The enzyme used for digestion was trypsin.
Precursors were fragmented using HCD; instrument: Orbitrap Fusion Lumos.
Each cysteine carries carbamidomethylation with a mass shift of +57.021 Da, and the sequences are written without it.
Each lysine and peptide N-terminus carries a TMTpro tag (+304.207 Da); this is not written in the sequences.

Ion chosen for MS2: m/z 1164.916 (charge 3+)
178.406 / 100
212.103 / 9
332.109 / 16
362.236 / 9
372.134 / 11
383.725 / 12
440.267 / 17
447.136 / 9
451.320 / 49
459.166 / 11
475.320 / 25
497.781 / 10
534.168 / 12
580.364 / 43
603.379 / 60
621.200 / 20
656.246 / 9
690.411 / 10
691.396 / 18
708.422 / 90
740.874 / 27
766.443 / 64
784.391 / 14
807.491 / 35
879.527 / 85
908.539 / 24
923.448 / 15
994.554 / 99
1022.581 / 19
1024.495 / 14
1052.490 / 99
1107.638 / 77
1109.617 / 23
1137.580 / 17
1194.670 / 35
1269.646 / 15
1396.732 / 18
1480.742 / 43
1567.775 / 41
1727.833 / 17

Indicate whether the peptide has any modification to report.
No, there is none to report.

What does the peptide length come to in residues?
26 residues in total.

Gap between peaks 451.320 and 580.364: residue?
gap=129.044; residue=glutamate (E); residue mass=129.043

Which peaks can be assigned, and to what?
mz,ion
451.32,y(1) +K
580.36,y(2) +E
708.42,y(3) +Q
807.49,y(4) +V
908.54,y(5) +T
1022.58,y(6) +N
1109.62,y(7) +S
1269.65,y(8) +C
1480.74,y(10) +PN
740.87,y(10) 2+
1567.78,y(11) +S
784.39,y(11) 2+
362.24,b(1) +G
475.32,b(2) +I
603.38,b(3) +Q
766.44,b(4) +Y
879.53,b(5) +I
994.55,b(6) +D
1107.64,b(7) +L
1194.67,b(8) +S
1396.73,b(10) +SD
1727.83,b(13) +SED
690.41,y(3)-H2O
691.40,y(3)-NH3
212.10,int(PN)
332.11,int(DSE)
372.13,int(PNC)
447.14,int(DSED)
459.17,int(SPNC)

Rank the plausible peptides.
GIQYIDLSSDSEDVVSPNCSNTVQEK
ID confidence: 0.99

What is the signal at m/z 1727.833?
m/z: 1727.833 | Ion: b(13) | Description: the first 13 residues (GIQYIDLSSDSED), charge 1+

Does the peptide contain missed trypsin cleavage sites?
No.

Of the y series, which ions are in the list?
y1, y2, y3, y4, y5, y6, y7, y8, y10 and y11.